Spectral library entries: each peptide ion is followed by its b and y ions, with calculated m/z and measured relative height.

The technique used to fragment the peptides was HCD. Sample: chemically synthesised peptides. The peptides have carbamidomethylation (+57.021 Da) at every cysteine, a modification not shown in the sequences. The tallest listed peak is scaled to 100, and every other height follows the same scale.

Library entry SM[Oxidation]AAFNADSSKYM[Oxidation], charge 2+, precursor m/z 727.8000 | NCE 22
(166.053, 28) y1
(235.075, 66) b2
(306.112, 77) b3
(329.117, 41) y2
(377.149, 100) b4
(457.212, 18) y3
(524.217, 43) b5
(539.729, 2) y9++
(544.244, 20) y4
(563.745, 3) b11++
(575.248, 2) y10++
(610.766, 14) y11++
(631.276, 39) y5
(638.260, 21) b6
(645.277, 11) b12++
(684.284, 7) y12++
(709.297, 27) b7
(746.303, 68) y6
(817.340, 55) y7
(824.324, 13) b8
(911.356, 5) b9
(931.383, 88) y8
(998.388, 5) b10
(1078.451, 85) y9
(1126.483, 13) b11
(1149.488, 33) y10
(1220.525, 51) y11
(1289.547, 14) b12

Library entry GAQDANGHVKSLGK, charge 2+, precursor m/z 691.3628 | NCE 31
(129.066, 29) b2
(147.113, 27) y1
(204.134, 100) y2
(257.124, 26) b3
(317.218, 37) y3
(372.151, 37) b4
(404.250, 96) y4
(413.251, 4) y8++
(443.188, 23) b5
(470.272, 8) y9++
(505.791, 45) y10++
(532.345, 63) y5
(533.257, 12) b11++
(557.231, 5) b6
(563.304, 34) y11++
(589.799, 14) b12++
(614.253, 7) b7
(627.333, 61) y12++
(631.414, 35) y6
(662.852, 12) y13++
(751.312, 39) b8
(768.473, 25) y7
(825.494, 55) y8
(850.380, 53) b9
(939.537, 60) y9
(978.475, 28) b10
(1010.574, 51) y10
(1065.507, 11) b11
(1125.601, 67) y11
(1178.591, 29) b12
(1235.613, 13) b13

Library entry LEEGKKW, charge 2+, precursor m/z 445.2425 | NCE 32
(205.097, 15) y1
(243.134, 87) b2
(324.179, 7) y5++
(333.192, 66) y2
(388.701, 21) y6++
(461.287, 11) y3
(518.309, 43) y4
(557.293, 5) b5
(647.351, 100) y5
(685.388, 6) b6
(776.394, 97) y6

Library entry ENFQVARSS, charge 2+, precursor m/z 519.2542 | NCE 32
(106.050, 2) y1
(193.082, 3) y2
(244.093, 25) b2
(324.177, 1) y6++
(349.183, 18) y3
(391.161, 7) b3
(397.711, 3) y7++
(420.220, 79) y4
(519.289, 100) y5
(618.288, 1) b5
(647.347, 55) y6
(794.416, 40) y7
(845.426, 1) b7
(908.458, 2) y8
(932.458, 1) b8

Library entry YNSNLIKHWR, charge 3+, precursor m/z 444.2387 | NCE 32
(175.119, 64) y1
(249.632, 8) y3++
(278.114, 13) b2
(313.680, 7) y4++
(361.198, 37) y2
(370.222, 7) y5++
(426.764, 11) y6++
(483.785, 11) y7++
(498.257, 90) y3
(527.301, 52) y8++
(584.323, 49) y9++
(626.352, 100) y4
(739.436, 49) y5
(852.520, 18) y6
(966.563, 8) y7

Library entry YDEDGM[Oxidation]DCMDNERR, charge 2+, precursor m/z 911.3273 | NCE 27
(175.119, 4) y1
(331.220, 14) y2
(490.705, 19) y7++
(574.306, 32) y4
(650.247, 100) y10++
(707.761, 16) y11++
(772.282, 69) y12++
(842.251, 18) b7
(980.404, 22) y7
(1248.349, 16) b10

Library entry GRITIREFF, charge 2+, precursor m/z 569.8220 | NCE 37
(166.086, 63) y1
(214.130, 35) b2
(313.155, 23) y2
(327.214, 8) b3
(349.227, 46) b6++
(413.748, 41) b7++
(428.262, 28) b4
(487.283, 16) b8++
(541.346, 35) b5
(598.298, 23) y4
(711.382, 32) y5
(812.430, 100) y6
(925.514, 93) y7

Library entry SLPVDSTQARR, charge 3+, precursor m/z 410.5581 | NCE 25
(175.119, 5) y1
(201.123, 8) b2
(359.701, 11) y6++
(417.215, 19) y7++
(466.749, 14) y8++
(515.275, 100) y9++
(718.395, 1) y6
(833.422, 1) y7

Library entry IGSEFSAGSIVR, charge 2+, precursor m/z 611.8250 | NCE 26
(171.113, 19) b2
(175.119, 9) y1
(258.145, 15) b3
(274.187, 6) y2
(387.187, 18) b4
(387.271, 5) y3
(418.735, 6) y8++
(474.303, 7) y4
(483.256, 2) y9++
(526.772, 8) y10++
(531.325, 48) y5
(534.256, 10) b5
(555.283, 4) y11++
(602.362, 44) y6
(621.288, 3) b6
(689.394, 100) y7
(692.325, 3) b7
(749.346, 1) b8
(836.462, 77) y8
(949.463, 1) b10
(965.505, 17) y9
(1048.531, 1) b11
(1052.537, 21) y10
(1109.559, 41) y11